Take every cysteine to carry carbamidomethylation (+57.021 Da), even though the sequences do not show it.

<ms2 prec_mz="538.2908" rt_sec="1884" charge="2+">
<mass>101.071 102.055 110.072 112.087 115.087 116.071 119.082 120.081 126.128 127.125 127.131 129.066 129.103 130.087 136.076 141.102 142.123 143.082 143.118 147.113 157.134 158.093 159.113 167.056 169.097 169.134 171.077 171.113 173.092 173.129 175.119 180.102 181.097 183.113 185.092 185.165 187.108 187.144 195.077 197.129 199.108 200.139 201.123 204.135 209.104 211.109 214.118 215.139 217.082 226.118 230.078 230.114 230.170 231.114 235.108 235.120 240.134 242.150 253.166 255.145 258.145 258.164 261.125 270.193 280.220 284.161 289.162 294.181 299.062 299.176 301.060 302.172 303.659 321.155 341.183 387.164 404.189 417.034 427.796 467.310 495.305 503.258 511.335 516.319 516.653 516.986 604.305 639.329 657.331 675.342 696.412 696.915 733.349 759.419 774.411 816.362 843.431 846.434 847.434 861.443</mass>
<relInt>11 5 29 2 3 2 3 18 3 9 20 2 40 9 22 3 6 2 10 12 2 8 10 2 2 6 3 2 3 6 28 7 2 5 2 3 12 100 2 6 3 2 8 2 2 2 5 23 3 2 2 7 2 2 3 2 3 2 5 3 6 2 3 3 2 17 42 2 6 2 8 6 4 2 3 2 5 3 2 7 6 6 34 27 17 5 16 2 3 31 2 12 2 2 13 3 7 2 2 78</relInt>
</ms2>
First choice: TISVATVDGGR 99%
Mods: none
Elemental formula: C44H78N14O17
Calculated mass: 1074.5669 Da
Precursor mass error: +0.1 ppm
Bond coverage: 8 of 10
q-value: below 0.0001
Source protein: Low-density lipoprotein receptor-related protein 8 (LRP8, Q14114)
Position in protein: 520-530
Stretches of unproven order: T1-I2
Peak assignments:
- R-NH3 immonium, 112.087
- VA-CO internal, 143.118
- y1-NH3, 158.093
- SV-CO internal, 159.113
- SV-H2O internal, 169.097
- VA internal, 171.113
- AT internal, 173.092
- IS-CO internal, 173.129
- y1, 175.119
- IS-H2O internal, 183.113
- SV internal, 187.108
- a2, 187.144
- b2-H2O, 197.129
- IS internal, 201.123
- b2, 215.139
- DGG internal, 230.078
- SVA-H2O internal, 240.134
- SVA internal, 258.145
- b3-H2O, 284.161
- y3, 289.162
- b3, 302.172
- y4-NH3, 387.164
- y4, 404.189
- y5, 503.258
- y6, 604.305
- y7-H2O, 657.331
- y7, 675.342
- y8, 774.411
- y9-H2O, 843.431
- y9, 861.443

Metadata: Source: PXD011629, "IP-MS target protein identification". Monoclonal antibodies were used to immunoprecipitate their target proteins from cell culture extracts, maize or zebrafish tissue lysates. The specific bands, identified by comparison with a negative antibody control on SDS-PAGE and Western blot, were excised and analysed by LC-MS/MS to identify the antigen. Recorded for this sample: material: SDS-PAGE gel band of immunoprecipitate; treatment: immunoprecipitation with monoclonal antibody; extract: antibody pull-down, in-gel digest. The protease used was trypsin. Fragmentation mode: HCD.